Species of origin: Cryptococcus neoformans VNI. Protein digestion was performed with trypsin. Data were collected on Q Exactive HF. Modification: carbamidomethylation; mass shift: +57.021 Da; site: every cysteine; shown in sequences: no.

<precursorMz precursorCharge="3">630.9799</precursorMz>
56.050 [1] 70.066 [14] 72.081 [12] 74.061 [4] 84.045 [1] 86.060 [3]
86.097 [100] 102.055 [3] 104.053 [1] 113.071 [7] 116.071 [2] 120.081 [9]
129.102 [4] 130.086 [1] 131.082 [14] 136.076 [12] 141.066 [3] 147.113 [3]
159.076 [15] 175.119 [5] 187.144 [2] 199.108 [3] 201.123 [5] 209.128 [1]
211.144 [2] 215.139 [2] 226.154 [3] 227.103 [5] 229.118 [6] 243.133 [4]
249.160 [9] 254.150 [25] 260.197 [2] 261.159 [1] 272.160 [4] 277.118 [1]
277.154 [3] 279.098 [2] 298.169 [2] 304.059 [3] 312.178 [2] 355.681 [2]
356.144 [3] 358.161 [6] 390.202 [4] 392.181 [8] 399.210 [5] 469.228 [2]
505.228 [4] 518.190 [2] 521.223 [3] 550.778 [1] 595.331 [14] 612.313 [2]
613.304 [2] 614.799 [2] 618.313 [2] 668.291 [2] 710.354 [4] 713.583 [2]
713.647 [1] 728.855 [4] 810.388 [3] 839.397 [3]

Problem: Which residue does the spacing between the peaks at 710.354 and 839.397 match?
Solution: The step is 129.043; glutamate (E) has residue mass 129.043 and matches it.

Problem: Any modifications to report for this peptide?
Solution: No, nothing to report.

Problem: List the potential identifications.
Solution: GTLYDLEFLEDPVSHR (very high)

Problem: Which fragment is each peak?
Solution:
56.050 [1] [?] 70.066 [14] [immonium P] 72.081 [12] [immonium V] 74.061 [4] [immonium T] 84.045 [1] [immonium E-H2O] 86.060 [3] [?]
86.097 [100] [immonium L/I] 102.055 [3] [immonium E] 104.053 [1] [?] 113.071 [7] [?] 116.071 [2] [?] 120.081 [9] [immonium F]
129.102 [4] [?] 130.086 [1] [?] 131.082 [14] [a2+] 136.076 [12] [immonium Y] 141.066 [3] [b2-H2O+] 147.113 [3] [?]
159.076 [15] [b2+] 175.119 [5] [y1+] 187.144 [2] [int TL-CO] 199.108 [3] [?] 201.123 [5] [int DL-CO] 209.128 [1] [?]
211.144 [2] [?] 215.139 [2] [int TL] 226.154 [3] [?] 227.103 [5] [?] 229.118 [6] [int DL] 243.133 [4] [int LE]
249.160 [9] [int LY-CO] 254.150 [25] [b3-H2O+] 260.197 [2] [?] 261.159 [1] [int FL] 272.160 [4] [b3+] 277.118 [1] [int EF]
277.154 [3] [int LY] 279.098 [2] [int YD] 298.169 [2] [y5++] 304.059 [3] [?] 312.178 [2] [y2+] 355.681 [2] [y6++]
356.144 [3] [?] 358.161 [6] [int DLE] 390.202 [4] [int LEF] 392.181 [8] [int LYD] 399.210 [5] [y3+] 469.228 [2] [?]
505.228 [4] [int DLEF] 518.190 [2] [?] 521.223 [3] [int YDLE] 550.778 [1] [?] 595.331 [14] [y5+] 612.313 [2] [?]
613.304 [2] [?] 614.799 [2] [y10++] 618.313 [2] [?] 668.291 [2] [?] 710.354 [4] [y6+] 713.583 [2] [?]
713.647 [1] [?] 728.855 [4] [y12++] 810.388 [3] [y13++] 839.397 [3] [y7+]

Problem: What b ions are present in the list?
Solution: b2 and b3.